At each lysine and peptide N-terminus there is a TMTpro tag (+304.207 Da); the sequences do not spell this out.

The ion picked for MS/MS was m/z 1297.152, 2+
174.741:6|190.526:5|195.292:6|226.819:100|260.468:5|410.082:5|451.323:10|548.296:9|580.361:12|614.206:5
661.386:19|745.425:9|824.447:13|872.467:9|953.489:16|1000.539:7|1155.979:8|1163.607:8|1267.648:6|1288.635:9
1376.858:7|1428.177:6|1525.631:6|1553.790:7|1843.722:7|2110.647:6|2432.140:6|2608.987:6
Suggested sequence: NELYESINYYQYEEK
Reliability: 0.99
Runners-up: none
Mods: only the fixed ones
Formula: C106[13C]14H175N21[15N]4O38
Explained intensity: 39%
Peak annotations: y(1) (451.323), y(2) (580.361), y(4) (872.467), y(5) (1000.539), y(6) (1163.607), y(9) (1553.790), b(2) (548.296), b(3) (661.386), b(4) (824.447), b(5) (953.489), b(8) (1267.648), p-NH3++ (1288.635)

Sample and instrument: The digestion used trypsin. Acquired on Orbitrap Fusion Lumos.